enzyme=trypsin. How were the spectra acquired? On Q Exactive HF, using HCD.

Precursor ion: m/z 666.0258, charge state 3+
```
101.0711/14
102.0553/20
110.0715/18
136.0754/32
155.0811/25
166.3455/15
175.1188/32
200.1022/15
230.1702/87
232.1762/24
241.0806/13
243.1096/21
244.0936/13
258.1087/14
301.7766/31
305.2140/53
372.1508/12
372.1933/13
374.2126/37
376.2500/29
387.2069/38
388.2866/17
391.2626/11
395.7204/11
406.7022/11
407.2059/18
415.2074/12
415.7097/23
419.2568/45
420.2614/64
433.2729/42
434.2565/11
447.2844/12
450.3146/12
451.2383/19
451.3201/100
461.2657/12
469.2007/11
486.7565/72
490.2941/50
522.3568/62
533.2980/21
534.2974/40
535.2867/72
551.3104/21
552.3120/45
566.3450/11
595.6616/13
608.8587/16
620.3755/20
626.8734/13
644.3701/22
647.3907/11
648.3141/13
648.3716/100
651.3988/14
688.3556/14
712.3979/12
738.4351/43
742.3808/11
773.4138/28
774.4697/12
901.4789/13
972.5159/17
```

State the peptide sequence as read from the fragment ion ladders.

Charge 3+ and m/z 666.0258 put the neutral mass of the precursor at 1995.056 Da.

y series read C-terminus first; origin at water plus a proton (19.018):
y1 451.3201: +432.3023 = K(+304.21)
y2 522.3568: +71.0367 = A
y3 651.3988: +129.0420 = E
y4 738.4351: +87.0363 = S
Step from the last y ion to MH+: 1257.63 = a gap, left open

b series from the N-terminal end, starting value H+ (1.007):
b1 433.2729: +432.2656 = Q with the terminal +304.21
b2 490.2941: +57.0212 = G
b4 644.3701: +154.0760 = a gap consistent with G + P
b5 773.4138: +129.0437 = E
b6 901.4789: +128.0651 = Q
b7 972.5159: +71.0370 = A

From b 972.5159, y 738.4351 and the neutral mass: 286.12 = a gap, left open

Together the steps give [+304.2071]-QG{154.0760}EQA{286.12}SEAK[+304.2071], with each open stretch written as its mass.

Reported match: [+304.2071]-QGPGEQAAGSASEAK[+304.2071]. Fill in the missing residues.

154.0760: PG, 154.074 by calculation
286.12: AGSA, 286.128 by calculation
Calculated mass 1995.052 Da; observed 1995.056 Da.

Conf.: firm
Identified fragments: 451.3201 -> y1, 522.3568 -> y2, 651.3988 -> y3, 738.4351 -> y4, 433.2729 -> b1, 490.2941 -> b2, 644.3701 -> b4, 773.4138 -> b5, 901.4789 -> b6, 972.5159 -> b7, 200.1022 -> AAG internal, 101.0711 -> imm Q, 102.0553 -> imm E, 305.2140 -> whole tag